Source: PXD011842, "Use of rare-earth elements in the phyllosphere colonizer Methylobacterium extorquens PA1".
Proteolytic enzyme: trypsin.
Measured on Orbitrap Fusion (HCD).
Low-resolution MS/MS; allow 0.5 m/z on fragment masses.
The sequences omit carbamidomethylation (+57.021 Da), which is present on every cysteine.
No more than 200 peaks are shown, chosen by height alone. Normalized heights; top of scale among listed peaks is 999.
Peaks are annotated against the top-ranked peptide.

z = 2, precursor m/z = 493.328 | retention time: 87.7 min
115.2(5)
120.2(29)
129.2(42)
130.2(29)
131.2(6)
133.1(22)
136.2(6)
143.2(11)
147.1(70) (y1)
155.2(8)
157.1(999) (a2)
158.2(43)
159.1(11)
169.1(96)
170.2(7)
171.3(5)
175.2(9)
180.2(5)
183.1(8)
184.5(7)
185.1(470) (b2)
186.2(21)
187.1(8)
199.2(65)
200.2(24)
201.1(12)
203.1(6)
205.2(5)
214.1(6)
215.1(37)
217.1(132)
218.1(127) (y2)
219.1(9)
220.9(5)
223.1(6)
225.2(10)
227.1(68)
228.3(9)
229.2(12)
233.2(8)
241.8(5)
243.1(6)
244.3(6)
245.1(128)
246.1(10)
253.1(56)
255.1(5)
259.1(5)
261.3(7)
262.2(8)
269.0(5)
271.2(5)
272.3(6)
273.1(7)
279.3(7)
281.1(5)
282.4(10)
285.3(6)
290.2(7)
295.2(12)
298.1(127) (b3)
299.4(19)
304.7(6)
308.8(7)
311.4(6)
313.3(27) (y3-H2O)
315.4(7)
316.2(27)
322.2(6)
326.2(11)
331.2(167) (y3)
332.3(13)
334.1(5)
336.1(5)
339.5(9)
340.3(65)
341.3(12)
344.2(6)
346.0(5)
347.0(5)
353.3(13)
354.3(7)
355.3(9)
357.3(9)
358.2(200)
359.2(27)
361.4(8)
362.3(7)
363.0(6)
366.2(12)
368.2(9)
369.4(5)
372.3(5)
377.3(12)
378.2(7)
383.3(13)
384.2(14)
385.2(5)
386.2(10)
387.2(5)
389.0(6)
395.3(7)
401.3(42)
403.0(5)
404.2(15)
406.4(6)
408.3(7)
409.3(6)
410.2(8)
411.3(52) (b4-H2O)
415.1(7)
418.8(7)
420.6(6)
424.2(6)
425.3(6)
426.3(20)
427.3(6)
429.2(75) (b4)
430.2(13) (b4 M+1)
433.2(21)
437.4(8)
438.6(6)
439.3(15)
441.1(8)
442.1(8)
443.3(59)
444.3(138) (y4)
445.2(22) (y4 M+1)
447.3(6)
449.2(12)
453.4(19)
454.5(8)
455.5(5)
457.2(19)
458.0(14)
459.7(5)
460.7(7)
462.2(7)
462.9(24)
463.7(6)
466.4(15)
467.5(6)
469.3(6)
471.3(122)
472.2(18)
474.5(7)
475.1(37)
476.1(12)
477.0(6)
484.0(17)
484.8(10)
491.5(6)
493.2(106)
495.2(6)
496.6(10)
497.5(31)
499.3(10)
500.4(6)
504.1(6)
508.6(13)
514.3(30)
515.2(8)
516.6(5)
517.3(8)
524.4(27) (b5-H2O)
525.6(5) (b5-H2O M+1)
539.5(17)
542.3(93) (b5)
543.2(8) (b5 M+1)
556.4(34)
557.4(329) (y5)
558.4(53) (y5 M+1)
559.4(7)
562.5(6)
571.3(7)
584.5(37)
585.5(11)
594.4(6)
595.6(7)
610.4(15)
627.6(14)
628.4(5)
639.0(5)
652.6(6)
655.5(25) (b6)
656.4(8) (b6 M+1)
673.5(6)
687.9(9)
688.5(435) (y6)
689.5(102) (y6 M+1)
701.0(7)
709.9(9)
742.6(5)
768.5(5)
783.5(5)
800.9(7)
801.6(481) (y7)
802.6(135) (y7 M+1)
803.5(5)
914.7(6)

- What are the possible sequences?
  ALLMLLLAK
Confidence: firm, 99%